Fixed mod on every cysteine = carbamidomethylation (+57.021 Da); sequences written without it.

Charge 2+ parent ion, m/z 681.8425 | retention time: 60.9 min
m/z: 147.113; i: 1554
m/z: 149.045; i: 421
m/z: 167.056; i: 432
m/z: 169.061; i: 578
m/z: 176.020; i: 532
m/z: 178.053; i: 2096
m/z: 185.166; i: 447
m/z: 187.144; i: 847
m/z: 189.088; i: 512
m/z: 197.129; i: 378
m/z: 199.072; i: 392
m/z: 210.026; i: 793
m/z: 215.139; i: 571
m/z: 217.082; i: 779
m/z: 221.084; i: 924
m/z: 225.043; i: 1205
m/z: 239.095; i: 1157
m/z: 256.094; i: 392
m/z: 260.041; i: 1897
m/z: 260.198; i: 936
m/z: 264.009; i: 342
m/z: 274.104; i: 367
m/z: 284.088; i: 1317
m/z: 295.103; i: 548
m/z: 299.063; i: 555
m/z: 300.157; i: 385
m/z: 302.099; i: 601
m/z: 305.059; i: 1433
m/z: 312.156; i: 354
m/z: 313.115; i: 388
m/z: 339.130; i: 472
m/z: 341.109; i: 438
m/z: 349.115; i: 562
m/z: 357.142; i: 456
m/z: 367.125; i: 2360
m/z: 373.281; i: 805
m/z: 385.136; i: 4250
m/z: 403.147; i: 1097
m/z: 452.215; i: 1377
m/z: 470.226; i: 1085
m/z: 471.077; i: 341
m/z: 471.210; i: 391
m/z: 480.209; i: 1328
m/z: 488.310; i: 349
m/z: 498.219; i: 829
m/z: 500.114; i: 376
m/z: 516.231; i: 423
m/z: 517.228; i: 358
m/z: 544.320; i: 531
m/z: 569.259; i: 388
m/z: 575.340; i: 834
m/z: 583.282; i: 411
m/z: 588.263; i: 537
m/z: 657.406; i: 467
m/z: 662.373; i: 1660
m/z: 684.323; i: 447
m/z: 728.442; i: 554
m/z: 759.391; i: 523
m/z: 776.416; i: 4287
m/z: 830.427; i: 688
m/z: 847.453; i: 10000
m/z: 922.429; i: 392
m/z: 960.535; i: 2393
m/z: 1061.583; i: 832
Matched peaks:
* 147.113 = y1
* 260.198 = y2
* 373.281 = y3
* 488.310 = y4
* 575.340 = y5
* 662.373 = y6
* 776.416 = y7
* 847.453 = y8
* 960.535 = y9
* 1061.583 = y10
* 302.099 = b3
* 403.147 = b4
* 516.231 = b5
* 759.391 = y7-NH3
* 830.427 = y8-NH3
* 169.061 = b2-H2O
* 284.088 = b3-H2O
* 385.136 = b4-H2O
* 498.219 = b5-H2O
* 569.259 = b6-H2O
* 274.104 = a3
* 187.144 = int TL-CO
* 189.088 = int DT-CO
* 197.129 = int TL-H2O
* 199.072 = int DT-H2O
* 215.139 = int TL
* 217.082 = int DT
Top candidate: EGDTLANSSDLLK
ID confidence: 0.99
Other candidates: n/a
Modified residues: none
Theoretical neutral mass: 1361.6674 Da
Error: +2.2 ppm
Intensity explained: 58%
Source protein: Proenkephalin-A (Penk, P22005)
Location: 146-158
Observed mass: 1361.670 Da

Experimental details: Taxonomy: Mus musculus. Conditions of this sample: material: cerebrospinal fluid. Proteolysis: trypsin. Instrument: Q Exactive HF, HCD.